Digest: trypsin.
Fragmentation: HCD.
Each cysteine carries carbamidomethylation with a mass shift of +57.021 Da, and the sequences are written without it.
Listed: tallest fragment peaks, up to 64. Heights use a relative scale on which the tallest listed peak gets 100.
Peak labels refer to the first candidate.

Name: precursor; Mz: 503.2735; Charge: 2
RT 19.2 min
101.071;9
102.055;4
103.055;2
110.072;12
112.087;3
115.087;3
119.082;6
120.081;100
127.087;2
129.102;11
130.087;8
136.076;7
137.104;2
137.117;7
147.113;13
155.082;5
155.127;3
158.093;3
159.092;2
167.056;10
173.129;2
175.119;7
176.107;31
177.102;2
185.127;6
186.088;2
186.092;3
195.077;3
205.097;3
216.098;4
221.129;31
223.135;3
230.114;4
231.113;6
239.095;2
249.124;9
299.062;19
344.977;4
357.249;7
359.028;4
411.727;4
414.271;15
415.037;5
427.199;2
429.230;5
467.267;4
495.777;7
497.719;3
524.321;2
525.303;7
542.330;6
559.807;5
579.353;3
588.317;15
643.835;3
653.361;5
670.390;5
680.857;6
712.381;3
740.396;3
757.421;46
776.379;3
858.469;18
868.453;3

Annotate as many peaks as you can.
147.113 [y1], 357.249 [y3], 414.271 [y4], 542.330 [y5], 670.390 [y6], 757.421 [y7], 858.469 [y8], 249.124 [b2], 129.102 [y1-H2O], 130.087 [y1-NH3], 525.303 [y5-NH3], 653.361 [y6-NH3], 740.396 [y7-NH3], 231.113 [b2-H2O], 221.129 [a2], 127.087 [GP-CO internal], 155.082 [GP internal], 158.093 [QG-CO internal], 186.088 [QG internal], 216.098 [SQ internal], 101.071 [Imm-Q], 120.081 [Imm-F]

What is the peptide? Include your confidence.
1. FTSQQGPIK (99%)

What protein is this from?
CTTNBP2 N-terminal-like protein (CTTNBP2NL, Q9P2B4), residues 512 to 520.